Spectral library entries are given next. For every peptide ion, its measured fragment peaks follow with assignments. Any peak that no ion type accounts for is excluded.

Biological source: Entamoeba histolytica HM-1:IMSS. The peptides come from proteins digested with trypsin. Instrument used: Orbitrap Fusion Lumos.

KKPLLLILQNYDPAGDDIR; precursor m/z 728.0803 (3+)
169.097/0.031 "int(PA)", 175.119/0.138 "y(1)+", 183.149/0.093 "int(PL-CO)", 199.181/0.217 "int(LL-CO)", 201.124/0.075 "int(DI-CO)", 211.144/0.094 "int(PL)",
227.175/0.109 "int(LL)", 229.118/0.033 "int(DI)", 242.150/0.084 "int(LQ)", 243.109/0.042 "int(QN)", 244.093/0.031 "int(AGD)", 257.197/0.079 "b(2)+",
288.203/0.370 "y(2)+", 324.228/0.095 "int(PLL)", 372.188/0.158 "y(7)++", 403.229/0.058 "y(3)+", 403.798/0.032 "b(7)++", 437.313/0.105 "int(PLLL)",
456.172/0.059 "int(PAGDD)", 550.395/0.064 "int(PLLLI)", 575.272/0.108 "y(5)+", 580.418/0.059 "b(5)+", 646.313/0.113 "y(6)+", 693.502/0.153 "b(6)+",
720.436/0.044 "b(12)++", 743.368/1.000 "y(7)+", 806.585/0.182 "b(7)+", 858.395/0.245 "y(8)+", 919.669/0.084 "b(8)+", 1021.457/0.088 "y(9)+",
1047.731/0.051 "b(9)+", 1135.503/0.120 "y(10)+", 1161.776/0.038 "b(10)+", 1246.534/0.039 "y(11)-NH3+", 1263.564/0.034 "y(11)+", 1439.860/0.047 "b(12)+"
Conf.: almost certain

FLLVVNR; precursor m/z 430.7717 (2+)
112.087/0.013 "imm R-NH3", 120.081/0.831 "imm F", 158.092/0.012 "y(1)-NH3+", 175.119/0.108 "y(1)+", 185.165/0.067 "int(LV-CO)", 199.181/0.051 "int(LL-CO)",
213.160/0.048 "int(LV)", 214.118/0.018 "int(VN)", 227.176/0.025 "int(LL)", 233.165/0.660 "a(2)+", 261.160/0.266 "b(2)+", 272.135/0.071 "y(2)-NH3+",
289.162/0.038 "y(2)+", 312.229/0.014 "int(LVV)", 371.204/0.054 "y(3)-NH3+", 374.243/0.026 "b(3)+", 388.230/0.240 "y(3)+", 470.271/0.017 "y(4)-NH3+",
487.298/0.420 "y(4)+", 583.355/0.034 "y(5)-NH3+", 600.382/1.000 "y(5)+", 713.465/0.149 "y(6)+"
Conf.: almost certain

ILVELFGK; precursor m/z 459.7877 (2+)
102.055/0.053 "imm E", 120.081/0.253 "imm F", 129.102/0.272 "y(1)-H2O+", 130.086/0.089 "y(1)-NH3+", 147.113/0.135 "y(1)+", 185.165/0.096 "int(LV-CO)",
186.124/0.038 "y(2)-H2O+", 199.180/1.000 "a(2)+", 201.124/0.037 "int(VE-CO)", 204.134/0.249 "y(2)+", 213.160/0.065 "int(LV)", 215.139/0.054 "int(EL-CO)",
227.176/0.379 "b(2)+", 229.118/0.274 "int(VE)", 243.134/0.060 "int(EL)", 333.193/0.034 "y(3)-H2O+", 342.203/0.332 "int(LVE)", 351.203/0.446 "y(3)+",
455.287/0.051 "b(4)+", 464.287/0.271 "y(4)+", 489.271/0.052 "int(VELF)", 575.313/0.056 "y(5)-H2O+", 593.328/0.269 "y(5)+", 692.397/0.904 "y(6)+",
805.479/0.367 "y(7)+"
Conf.: almost certain

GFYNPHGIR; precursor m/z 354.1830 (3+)
120.081/1.000 "imm F", 136.076/0.524 "imm Y", 175.119/0.097 "y(1)+", 177.102/0.449 "a(2)+", 205.097/0.034 "b(2)+", 241.646/0.148 "y(4)++",
290.172/0.188 "y(5)++", 338.680/0.031 "y(6)-NH3++", 345.224/0.103 "y(3)+", 482.284/0.094 "y(4)+", 579.336/0.342 "y(5)+", 693.379/0.029 "y(6)+"
Conf.: almost certain